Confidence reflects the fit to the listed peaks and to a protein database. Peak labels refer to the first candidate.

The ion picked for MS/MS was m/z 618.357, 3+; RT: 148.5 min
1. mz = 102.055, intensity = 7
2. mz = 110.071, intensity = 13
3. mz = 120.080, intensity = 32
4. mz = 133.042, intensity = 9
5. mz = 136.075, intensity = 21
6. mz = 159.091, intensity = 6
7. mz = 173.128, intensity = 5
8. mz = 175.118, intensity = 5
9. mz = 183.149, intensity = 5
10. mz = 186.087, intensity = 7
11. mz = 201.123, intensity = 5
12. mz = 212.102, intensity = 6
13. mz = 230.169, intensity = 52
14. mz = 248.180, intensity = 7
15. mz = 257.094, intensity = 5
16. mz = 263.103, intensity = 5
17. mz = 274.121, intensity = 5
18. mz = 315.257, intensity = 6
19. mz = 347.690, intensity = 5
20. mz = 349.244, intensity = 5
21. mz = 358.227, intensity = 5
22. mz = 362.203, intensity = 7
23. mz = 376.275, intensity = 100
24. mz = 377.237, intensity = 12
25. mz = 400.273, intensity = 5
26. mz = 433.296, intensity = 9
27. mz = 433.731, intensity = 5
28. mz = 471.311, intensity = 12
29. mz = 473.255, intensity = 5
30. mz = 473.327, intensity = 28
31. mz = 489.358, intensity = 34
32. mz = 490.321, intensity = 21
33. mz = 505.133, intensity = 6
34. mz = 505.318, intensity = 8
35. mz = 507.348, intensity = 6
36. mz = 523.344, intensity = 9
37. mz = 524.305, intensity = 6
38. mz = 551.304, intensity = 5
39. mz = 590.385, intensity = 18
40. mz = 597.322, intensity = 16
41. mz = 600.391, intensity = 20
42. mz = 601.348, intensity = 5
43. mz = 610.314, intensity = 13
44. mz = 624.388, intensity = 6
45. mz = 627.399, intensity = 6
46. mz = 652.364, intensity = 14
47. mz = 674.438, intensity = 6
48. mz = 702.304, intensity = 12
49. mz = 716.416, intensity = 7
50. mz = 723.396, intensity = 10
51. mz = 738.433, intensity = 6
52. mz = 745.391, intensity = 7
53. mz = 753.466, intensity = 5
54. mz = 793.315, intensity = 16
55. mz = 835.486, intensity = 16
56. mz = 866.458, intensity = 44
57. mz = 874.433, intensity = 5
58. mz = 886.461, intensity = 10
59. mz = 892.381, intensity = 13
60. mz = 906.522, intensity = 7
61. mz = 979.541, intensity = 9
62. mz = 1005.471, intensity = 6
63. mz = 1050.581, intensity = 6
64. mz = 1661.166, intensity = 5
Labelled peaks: 102.055 is Imm-E, 120.080 is Imm-F, 230.169 is cleaved tag, 349.244 is a1, 376.275 is y1, 377.237 is b1, 489.358 is y2, 524.305 is b2, 601.348 is y9^2, 652.364 is b3, 674.438 is y4, 866.458 is b5, 979.541 is b6, 1050.581 is b7
Interpretation: (tmt)-FFQVDIAENALK(tmt)
Estimated confidence: very high, 99%
Modifications: a TMT 6/10/11-plex tag on the N-terminus and a TMT 6/10/11-plex tag on K12 | Formula: C81[13C]8H139N17[15N]2O23 | Explained intensity: 42% | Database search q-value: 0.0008 | Source protein: Arginine-hydroxylase NDUFAF5, mitochondrial (NDUFAF5, A0ABI7XH11) | Precursor neutral mass: 1852.049 Da | Residues whose order the peaks leave open: V4-D5, N9-A10

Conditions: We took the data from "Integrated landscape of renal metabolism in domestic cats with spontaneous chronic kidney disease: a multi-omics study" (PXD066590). organism=Felis catus. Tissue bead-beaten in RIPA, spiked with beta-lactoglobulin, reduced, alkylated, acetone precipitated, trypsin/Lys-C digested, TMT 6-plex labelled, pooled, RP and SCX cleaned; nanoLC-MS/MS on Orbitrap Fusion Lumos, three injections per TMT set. The sample: material: kidney cortex. Protease: trypsin. The mass spectrometer was Orbitrap Fusion Lumos.